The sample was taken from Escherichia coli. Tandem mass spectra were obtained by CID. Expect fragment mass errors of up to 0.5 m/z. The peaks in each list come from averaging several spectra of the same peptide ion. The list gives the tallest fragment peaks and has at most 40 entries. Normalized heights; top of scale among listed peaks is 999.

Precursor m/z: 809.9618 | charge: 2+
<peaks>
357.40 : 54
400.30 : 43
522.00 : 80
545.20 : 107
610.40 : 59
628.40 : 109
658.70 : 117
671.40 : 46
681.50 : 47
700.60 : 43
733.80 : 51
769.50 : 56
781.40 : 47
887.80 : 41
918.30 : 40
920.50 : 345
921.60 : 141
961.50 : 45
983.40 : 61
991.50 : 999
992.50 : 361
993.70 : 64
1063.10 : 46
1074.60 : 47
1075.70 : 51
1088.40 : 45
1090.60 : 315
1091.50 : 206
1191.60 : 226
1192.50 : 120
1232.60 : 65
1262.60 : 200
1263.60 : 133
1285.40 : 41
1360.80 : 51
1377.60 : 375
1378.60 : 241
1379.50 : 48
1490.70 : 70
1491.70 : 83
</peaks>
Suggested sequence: KIDATVADFLSALVR (0.99)
Modified residues: none; Protein: Small-conductance mechanosensitive channel (mscS, P0C0S1); Position in protein: 60-74
Ion assignments: y5+ at 545.20, y6+ at 658.70, y8+ at 920.50, y9+ at 991.50, y10+ at 1090.60, y11+ at 1191.60, y12+ at 1262.60, y13+ at 1377.60, y14+ at 1490.70, b3+ at 357.40, b6+ at 628.40, b9+ at 961.50, b10+ at 1074.60, b12+ at 1232.60, y13-NH3+ at 1360.80, b6-H2O+ at 610.40, b7-H2O+ at 681.50, a4+ at 400.30, a7+ at 671.40, y8+ M+1 at 921.60, y9+ M+1 at 992.50, y10+ M+1 at 1091.50, y11+ M+1 at 1192.50, y12+ M+1 at 1263.60, y13+ M+1 at 1378.60